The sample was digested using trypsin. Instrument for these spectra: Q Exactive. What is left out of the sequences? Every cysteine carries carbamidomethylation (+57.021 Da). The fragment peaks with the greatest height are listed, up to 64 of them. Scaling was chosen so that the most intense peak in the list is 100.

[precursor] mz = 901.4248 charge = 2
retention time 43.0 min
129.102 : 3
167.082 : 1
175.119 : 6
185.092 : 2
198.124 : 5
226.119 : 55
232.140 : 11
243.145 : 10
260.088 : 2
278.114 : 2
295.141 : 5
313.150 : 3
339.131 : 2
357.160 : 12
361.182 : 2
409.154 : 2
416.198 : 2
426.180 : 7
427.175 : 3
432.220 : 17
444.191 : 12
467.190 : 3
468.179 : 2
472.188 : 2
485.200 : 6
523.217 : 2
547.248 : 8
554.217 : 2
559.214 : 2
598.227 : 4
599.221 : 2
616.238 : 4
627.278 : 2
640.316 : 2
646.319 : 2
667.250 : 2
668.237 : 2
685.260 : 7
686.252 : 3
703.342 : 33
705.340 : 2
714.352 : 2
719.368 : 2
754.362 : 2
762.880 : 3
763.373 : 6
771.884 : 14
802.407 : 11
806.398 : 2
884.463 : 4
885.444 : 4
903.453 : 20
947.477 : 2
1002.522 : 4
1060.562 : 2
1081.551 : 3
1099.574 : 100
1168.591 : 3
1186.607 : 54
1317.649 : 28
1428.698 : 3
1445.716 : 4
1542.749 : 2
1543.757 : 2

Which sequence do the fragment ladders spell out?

Precursor m/z 901.4248, charge 2+, neutral mass 1800.835 Da.

y ladder, starting at 19.018 for water plus a proton, read from the C-terminus:
y1 175.119: +156.101 = R
y2 232.140: +57.021 = G
y3 361.182: +129.042 = E
y4 432.220: +71.038 = A
y5 547.248: +115.028 = D
y6 646.319: +99.071 = V
y7 703.342: +57.023 = G
y8 802.407: +99.065 = V
y9 903.453: +101.046 = T
y10 1002.522: +99.069 = V
y11 1099.574: +97.052 = P
y12 1186.607: +87.033 = S
y13 1317.649: +131.042 = M
y14 1445.716: +128.067 = Q
Going from the last y ion to the whole peptide (MH+): 356.13 = a stretch that the mass alone does not identify

b ions in order from the N-terminus, measured from a proton (1.007):
b ion 260.088: +259.081 = tentatively C(+57.02) + V, or M + Q, order unknown
b ion 485.200: +225.112 = tentatively P + Q, order unknown
b ion 616.238: +131.038 = M

Between the cleavages of b 260.088 and y 1445.716, by the precursor mass: 97.05 = P

From these steps alone: <259.081>PQMSPVTVGVDAEGR.

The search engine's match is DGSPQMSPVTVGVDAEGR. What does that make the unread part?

The gap of 259.081 is DGS, calculated 259.080.
Whole peptide: calculated 1800.831 Da, measured 1800.835.

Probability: 0.99
Ion assignments:
- 167.082: internal SP-H2O
- 175.119: y1
- 185.092: internal SP
- 198.124: internal PQ-CO
- 226.119: internal PQ
- 232.140: y2
- 260.088: b3
- 295.141: internal SPQ-H2O
- 313.150: internal SPQ
- 339.131: b4-H2O
- 357.160: internal PQM
- 361.182: y3
- 432.220: y4
- 444.191: internal SPQM
- 467.190: b5-H2O
- 485.200: b5
- 547.248: y5
- 598.227: b6-H2O
- 616.238: b6
- 640.316: internal PQMSPV
- 646.319: y6
- 685.260: b7-H2O
- 686.252: b7-NH3
- 703.342: y7
- 714.352: y14-H2O^2
- 762.880: y15-H2O^2
- 763.373: y15-NH3^2
- 771.884: y15^2
- 802.407: y8
- 806.398: y16-H2O^2
- 885.444: y9-H2O
- 903.453: y9
- 1002.522: y10
- 1099.574: y11
- 1168.591: y12-H2O
- 1186.607: y12
- 1317.649: y13
- 1445.716: y14
- 1542.749: y15
- 1543.757: y15+i